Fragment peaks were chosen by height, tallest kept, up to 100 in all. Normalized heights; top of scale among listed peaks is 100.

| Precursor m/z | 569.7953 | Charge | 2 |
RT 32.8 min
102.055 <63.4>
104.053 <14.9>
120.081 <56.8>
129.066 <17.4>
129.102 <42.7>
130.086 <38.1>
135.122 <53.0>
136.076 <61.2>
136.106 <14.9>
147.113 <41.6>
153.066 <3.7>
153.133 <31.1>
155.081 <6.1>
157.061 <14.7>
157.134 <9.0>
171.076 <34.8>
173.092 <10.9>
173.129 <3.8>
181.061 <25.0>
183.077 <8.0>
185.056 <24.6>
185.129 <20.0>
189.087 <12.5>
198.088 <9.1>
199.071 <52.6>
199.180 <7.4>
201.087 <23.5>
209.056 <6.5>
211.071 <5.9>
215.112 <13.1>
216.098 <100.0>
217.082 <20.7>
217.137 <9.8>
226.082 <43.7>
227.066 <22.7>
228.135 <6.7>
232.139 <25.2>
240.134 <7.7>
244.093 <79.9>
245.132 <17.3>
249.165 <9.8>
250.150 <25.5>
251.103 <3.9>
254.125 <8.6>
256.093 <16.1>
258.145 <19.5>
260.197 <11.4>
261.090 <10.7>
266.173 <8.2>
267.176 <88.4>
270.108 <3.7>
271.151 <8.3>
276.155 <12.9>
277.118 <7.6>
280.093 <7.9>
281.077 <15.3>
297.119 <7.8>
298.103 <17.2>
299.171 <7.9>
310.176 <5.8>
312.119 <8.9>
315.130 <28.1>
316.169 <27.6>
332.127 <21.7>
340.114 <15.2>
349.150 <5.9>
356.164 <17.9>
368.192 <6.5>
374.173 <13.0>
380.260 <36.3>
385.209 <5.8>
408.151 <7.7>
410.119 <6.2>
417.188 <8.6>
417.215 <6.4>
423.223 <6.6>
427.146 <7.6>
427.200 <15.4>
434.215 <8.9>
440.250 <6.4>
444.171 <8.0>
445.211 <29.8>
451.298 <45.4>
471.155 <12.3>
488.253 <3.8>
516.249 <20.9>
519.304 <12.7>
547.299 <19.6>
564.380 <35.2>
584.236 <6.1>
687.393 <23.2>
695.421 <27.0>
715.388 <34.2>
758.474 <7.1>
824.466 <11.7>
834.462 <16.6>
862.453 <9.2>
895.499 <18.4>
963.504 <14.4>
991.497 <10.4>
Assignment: NEAEMLAINK[+6.0201]
Match confidence: 99%
PTMs: a heavy SILAC label on K10
Formula: C41[13C]6H81N13O17S
Theoretical neutral mass: 1137.5795 Da
Error: -3.1 ppm
Intensity explained: 46%
Bonds covered: 8 of 9
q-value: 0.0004
Protein: Pyrethroid hydrolase Ces2e (Ces2e, Q8BK48)
Location: 296-305
Measured neutral mass: 1137.576 Da
Order not fixed by the main ion series: N1-E2
Assigned peaks: 153.133 is y1 | 267.176 is y2 | 380.260 is y3 | 451.298 is y4 | 564.380 is y5 | 695.421 is y6 | 824.466 is y7 | 895.499 is y8 | 244.093 is b2 | 315.130 is b3 | 444.171 is b4 | 135.122 is y1-H2O | 136.106 is y1-NH3 | 249.165 is y2-H2O | 250.150 is y2-NH3 | 226.082 is b2-H2O | 227.066 is b2-NH3 | 297.119 is b3-H2O | 298.103 is b3-NH3 | 427.146 is b4-NH3 | 216.098 is a2 | 299.171 is internal AIN | 316.169 is internal MLA | 332.127 is internal AEM | 356.164 is internal EML-H2O | 374.173 is internal EML | 445.211 is internal AEML | 102.055 is Imm-E | 104.053 is Imm-M

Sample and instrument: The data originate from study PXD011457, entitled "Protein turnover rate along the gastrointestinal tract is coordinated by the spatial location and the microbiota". Sample: Mus musculus. Digestion enzyme: trypsin. Peptide fragmentation: HCD.